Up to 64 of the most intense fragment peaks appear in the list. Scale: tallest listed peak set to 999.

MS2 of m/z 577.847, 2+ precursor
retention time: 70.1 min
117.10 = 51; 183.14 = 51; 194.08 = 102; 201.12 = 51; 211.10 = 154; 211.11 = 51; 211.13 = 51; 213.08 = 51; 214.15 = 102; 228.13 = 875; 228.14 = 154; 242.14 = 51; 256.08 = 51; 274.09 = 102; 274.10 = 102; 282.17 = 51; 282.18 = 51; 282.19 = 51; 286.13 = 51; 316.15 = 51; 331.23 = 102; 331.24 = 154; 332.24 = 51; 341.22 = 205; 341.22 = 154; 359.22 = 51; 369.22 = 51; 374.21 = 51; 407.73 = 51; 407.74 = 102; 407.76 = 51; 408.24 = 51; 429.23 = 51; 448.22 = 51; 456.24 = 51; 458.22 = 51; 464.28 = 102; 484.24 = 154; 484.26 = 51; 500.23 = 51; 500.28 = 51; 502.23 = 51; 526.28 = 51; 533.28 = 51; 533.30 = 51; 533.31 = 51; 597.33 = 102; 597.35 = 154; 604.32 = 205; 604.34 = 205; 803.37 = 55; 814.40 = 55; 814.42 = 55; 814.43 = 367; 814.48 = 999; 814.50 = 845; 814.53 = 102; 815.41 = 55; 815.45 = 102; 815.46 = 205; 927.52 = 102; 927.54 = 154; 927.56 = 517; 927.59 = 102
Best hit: VQLPIASDLAK
Certainty: 99%
Elemental formula: C52H91N13O16
Calculated monoisotopic mass: 1153.6707 Da
Share of listed intensity explained: 31%
Bond coverage: 5 of 10
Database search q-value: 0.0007
Protein's organism: Chlamydomonas reinhardtii
Precursor neutral mass: 1153.679 Da
Residues whose order the peaks leave open: V1-Q2, P4-I5, S7-D8, L9-K11
Annotated peaks:
117.10 = 51 ?; 183.14 = 51 ?; 194.08 = 102 ?; 201.12 = 51 ?; 211.10 = 154 ?; 211.11 = 51 b2-NH3; 211.13 = 51 ?; 213.08 = 51 ?; 214.15 = 102 ?; 228.13 = 875 ?; 228.14 = 154 ?; 242.14 = 51 ?; 256.08 = 51 ?; 274.09 = 102 ?; 274.10 = 102 ?; 282.17 = 51 ?; 282.18 = 51 ?; 282.19 = 51 ?; 286.13 = 51 ?; 316.15 = 51 internal-SDL; 331.23 = 102 ?; 331.24 = 154 y3; 332.24 = 51 ?; 341.22 = 205 ?; 341.22 = 154 b3; 359.22 = 51 ?; 369.22 = 51 ?; 374.21 = 51 ?; 407.73 = 51 ?; 407.74 = 102 y8²⁺; 407.76 = 51 ?; 408.24 = 51 ?; 429.23 = 51 y4-NH3; 448.22 = 51 ?; 456.24 = 51 ?; 458.22 = 51 ?; 464.28 = 102 y9²⁺; 484.24 = 154 internal-PIASD; 484.26 = 51 ?; 500.23 = 51 ?; 500.28 = 51 ?; 502.23 = 51 ?; 526.28 = 51 ?; 533.28 = 51 ?; 533.30 = 51 y5; 533.31 = 51 ?; 597.33 = 102 internal-PIASDL; 597.35 = 154 ?; 604.32 = 205 ?; 604.34 = 205 y6; 803.37 = 55 ?; 814.40 = 55 ?; 814.42 = 55 ?; 814.43 = 367 ?; 814.48 = 999 y8; 814.50 = 845 ?; 814.53 = 102 ?; 815.41 = 55 ?; 815.45 = 102 ?; 815.46 = 205 ?; 927.52 = 102 ?; 927.54 = 154 ?; 927.56 = 517 y9; 927.59 = 102 ?

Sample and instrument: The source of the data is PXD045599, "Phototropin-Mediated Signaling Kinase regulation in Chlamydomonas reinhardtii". Source organism: Chlamydomonas reinhardtii. Proteins were cut into peptides with trypsin. MS instrument: TripleTOF 5600.